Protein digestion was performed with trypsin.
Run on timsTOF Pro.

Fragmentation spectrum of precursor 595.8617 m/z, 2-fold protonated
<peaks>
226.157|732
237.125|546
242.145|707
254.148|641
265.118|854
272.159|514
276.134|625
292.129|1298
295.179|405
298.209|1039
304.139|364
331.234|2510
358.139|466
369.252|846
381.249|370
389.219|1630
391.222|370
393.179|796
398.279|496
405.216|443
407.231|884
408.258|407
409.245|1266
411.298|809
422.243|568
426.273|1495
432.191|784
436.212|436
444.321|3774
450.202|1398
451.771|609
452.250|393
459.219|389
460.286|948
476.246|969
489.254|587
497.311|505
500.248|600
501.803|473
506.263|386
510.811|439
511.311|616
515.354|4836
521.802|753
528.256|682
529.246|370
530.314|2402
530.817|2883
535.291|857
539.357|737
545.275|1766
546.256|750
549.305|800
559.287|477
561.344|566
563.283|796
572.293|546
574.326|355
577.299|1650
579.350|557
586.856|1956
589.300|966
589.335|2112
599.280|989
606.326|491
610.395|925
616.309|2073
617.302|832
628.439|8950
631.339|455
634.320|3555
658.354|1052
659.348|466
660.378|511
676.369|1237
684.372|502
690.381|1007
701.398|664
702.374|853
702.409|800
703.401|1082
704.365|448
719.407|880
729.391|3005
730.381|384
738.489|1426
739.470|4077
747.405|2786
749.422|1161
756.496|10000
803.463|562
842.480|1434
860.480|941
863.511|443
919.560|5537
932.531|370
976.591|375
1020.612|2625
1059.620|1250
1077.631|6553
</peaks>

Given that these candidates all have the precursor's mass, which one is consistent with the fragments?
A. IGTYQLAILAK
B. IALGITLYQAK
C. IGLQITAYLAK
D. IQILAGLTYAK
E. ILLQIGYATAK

A
Count of matched b and y ions: 15 for A, 2 for B, 5 for C, 2 for D and 1 for E.

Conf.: confident
Annotated peaks:
int TY-CO 237.125
b(3)-H2O 254.148
int TY 265.118
b(3) 272.159
int YQ 292.129
y(3) 331.234
int AILA 369.252
int TYQ 393.179
int YQL 405.216
int LAIL 411.298
int QLAI 426.273
y(4) 444.321
int GTYQ 450.202
y(8)-NH3²⁺ 451.771
y(8)²⁺ 460.286
y(9)-H2O²⁺ 501.803
int TYQL 506.263
y(9)²⁺ 510.811
y(5) 515.354
y(10)-H2O²⁺ 530.314
y(10)-H2O²⁺ 13C 530.817
a(5) 535.291
b(5)-H2O 545.275
b(5)-NH3 546.256
b(5) 563.283
precursor-H2O²⁺ 586.856
y(6) 628.439
b(6)-H2O 658.354
b(6)-NH3 659.348
b(6) 676.369
a(7) 719.407
b(7)-H2O 729.391
b(7)-NH3 730.381
y(7)-NH3 739.470
b(7) 747.405
y(7) 756.496
b(8)-H2O 842.480
b(8) 860.480
y(8) 919.560
y(9) 1020.612
y(10)-H2O 1059.620
y(10) 1077.631